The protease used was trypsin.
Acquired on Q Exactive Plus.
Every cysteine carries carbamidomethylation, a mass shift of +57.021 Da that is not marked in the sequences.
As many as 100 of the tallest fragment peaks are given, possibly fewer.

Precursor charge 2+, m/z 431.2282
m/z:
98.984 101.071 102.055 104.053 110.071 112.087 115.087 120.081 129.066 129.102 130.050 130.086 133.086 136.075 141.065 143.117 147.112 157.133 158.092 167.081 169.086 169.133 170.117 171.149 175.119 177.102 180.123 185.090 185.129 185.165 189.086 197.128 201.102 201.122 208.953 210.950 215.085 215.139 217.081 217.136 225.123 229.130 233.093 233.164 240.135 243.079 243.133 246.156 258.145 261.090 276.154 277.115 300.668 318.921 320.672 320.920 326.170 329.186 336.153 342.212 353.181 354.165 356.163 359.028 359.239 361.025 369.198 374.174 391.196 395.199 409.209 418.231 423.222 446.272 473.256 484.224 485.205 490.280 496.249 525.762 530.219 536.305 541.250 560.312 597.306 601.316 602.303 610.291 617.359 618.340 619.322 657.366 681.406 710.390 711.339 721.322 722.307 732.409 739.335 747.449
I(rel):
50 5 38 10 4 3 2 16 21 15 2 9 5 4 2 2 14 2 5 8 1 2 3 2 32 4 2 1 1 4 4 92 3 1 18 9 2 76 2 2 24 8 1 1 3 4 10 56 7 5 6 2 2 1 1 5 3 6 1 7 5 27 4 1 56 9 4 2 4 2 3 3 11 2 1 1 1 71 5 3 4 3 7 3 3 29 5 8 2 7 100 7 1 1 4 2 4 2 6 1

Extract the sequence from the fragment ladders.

Precursor: m/z 431.2282; charge: 2+; neutral mass: 860.442 Da.

y series, read from the C-terminus, starting from water plus a proton (19.018):
y1 175.119: +156.101 = R
y2 246.156: +71.037 = A
y3 359.239: +113.083 = L/I
y4 490.280: +131.041 = M
y5 619.322: +129.042 = possibly E
y6 732.409: +113.087 = L/I
Spacing between the final y ion and MH+: 129.04 = E

What the steps support is EL<gap 129.042>MLAR; they leave the rest open. Each L may be isoleucine.

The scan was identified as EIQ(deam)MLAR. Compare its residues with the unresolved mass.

Q(deam) weighs 129.043, for the gap of 129.042.
The whole peptide comes to 860.443 Da, against 860.442 measured.

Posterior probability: 99%
Fragment ions:
  102.06 a1+
  104.05 immonium M
  112.09 immonium R-NH3
  157.13 internal LA-CO
  158.09 y1-NH3+
  175.12 y1+
  185.13 internal LA
  215.14 a2+
  225.12 b2-H2O+
  229.13 y2-NH3+
  233.09 internal Q(deam)M-CO
  243.13 b2+
  246.16 y2+
  261.09 internal Q(deam)M
  342.21 y3-NH3+
  354.17 b3-H2O+
  359.24 y3+
  374.17 internal IQ(deam)M
  473.26 y4-NH3+
  485.21 b4-H2O+
  490.28 y4+
  619.32 y5+
  732.41 y6+